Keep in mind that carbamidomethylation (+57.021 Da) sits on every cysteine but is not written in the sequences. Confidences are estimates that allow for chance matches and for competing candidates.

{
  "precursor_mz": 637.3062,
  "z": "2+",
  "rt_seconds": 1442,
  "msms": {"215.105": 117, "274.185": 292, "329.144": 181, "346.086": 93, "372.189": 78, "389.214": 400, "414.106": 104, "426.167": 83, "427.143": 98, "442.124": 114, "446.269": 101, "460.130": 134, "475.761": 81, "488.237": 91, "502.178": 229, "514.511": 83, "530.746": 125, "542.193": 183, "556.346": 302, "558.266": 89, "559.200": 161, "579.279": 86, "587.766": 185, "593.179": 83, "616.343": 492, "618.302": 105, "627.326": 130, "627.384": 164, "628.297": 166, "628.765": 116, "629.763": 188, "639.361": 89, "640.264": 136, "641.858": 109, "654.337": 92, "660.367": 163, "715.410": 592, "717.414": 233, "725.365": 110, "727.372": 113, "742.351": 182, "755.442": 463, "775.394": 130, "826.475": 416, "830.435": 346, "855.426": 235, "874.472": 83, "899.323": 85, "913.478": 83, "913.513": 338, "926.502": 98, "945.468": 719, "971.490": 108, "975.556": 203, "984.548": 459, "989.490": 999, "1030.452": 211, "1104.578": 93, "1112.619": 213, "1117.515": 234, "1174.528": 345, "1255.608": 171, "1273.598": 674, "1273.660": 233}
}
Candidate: VGGDN[Deamidated]DVQVDVR, high
Modified residues: deamidation on N5
Theoretical neutral mass: 1272.5946 Da
Share of listed intensity explained: 40%
Bonds covered: 9 of 11
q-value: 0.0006
Protein's organism: Caulobacter vibrioides
Residues the ladder does not order: Q8-V9, V11-R12
Annotation:
945.468 → y8
1273.598 → precursor
715.410 → y6
616.343 → y5
389.214 → y3
830.435 → y7
1174.528 → y11
274.185 → y2
1117.515 → y10
587.766 → y11^2+
329.144 → b4
628.297 → precursor-H2O^2+
559.200 → b6
640.264 → b7-H2O
530.746 → y9^2+
427.143 → b5-NH3
346.086 → DN[Deamidated]D internal
426.167 → b5-H2O
372.189 → y3-NH3

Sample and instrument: The sample is from Caulobacter vibrioides NA1000. Conditions of this sample: strain: NA1000; material: whole cells. The digest was prepared with trypsin. Source instrument: timsTOF Pro.